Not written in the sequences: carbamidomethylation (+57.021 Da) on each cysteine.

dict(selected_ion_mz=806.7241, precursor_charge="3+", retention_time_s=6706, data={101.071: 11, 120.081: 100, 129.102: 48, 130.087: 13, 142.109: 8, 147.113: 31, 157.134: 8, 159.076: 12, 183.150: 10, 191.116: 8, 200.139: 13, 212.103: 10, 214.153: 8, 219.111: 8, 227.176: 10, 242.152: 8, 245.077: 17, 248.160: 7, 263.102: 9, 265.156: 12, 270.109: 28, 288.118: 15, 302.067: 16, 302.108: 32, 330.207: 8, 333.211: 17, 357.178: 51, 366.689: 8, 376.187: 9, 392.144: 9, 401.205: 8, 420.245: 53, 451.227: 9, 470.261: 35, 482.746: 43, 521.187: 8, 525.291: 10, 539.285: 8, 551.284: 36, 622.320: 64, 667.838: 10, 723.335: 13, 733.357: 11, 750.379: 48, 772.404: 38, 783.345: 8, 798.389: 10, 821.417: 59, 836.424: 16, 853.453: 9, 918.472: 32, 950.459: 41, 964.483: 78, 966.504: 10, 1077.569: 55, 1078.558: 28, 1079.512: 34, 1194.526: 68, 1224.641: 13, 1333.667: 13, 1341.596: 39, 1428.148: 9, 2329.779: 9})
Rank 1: ASGEGAHILQIFDEEAQAMSSVK
Posterior probability: 95%
Modifications: none | Observed mass: 2417.150 Da
What each peak is:
101.071	imm. Q
120.081	imm. F
129.102	y1-H2O
130.087	y1-NH3
147.113	y1
159.076	b2
214.153	int(LQ-CO)
227.176	int(IL)
242.152	int(LQ)
245.077	int(DE)
263.102	int(FD)
333.211	y3
366.689	y7-H2O²⁺
376.187	int(IFD)
392.144	int(FDE)
420.245	y4
482.746	b10²⁺
521.187	int(FDEE)
539.285	b11²⁺
551.284	y5
622.320	y6
723.335	b8
733.357	y7-NH3
750.379	y7
821.417	y8
836.424	b9
950.459	y9
964.483	b10
1077.569	b11
1079.512	y10
1194.526	y11
1224.641	b12
1341.596	y12

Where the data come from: The analysed material came from Arabidopsis thaliana. Conditions of this sample: strain: Columbia-0; genotype: wild type. For digestion, trypsin was used. Note that the data were acquired on Q Exactive HF with HCD fragmentation.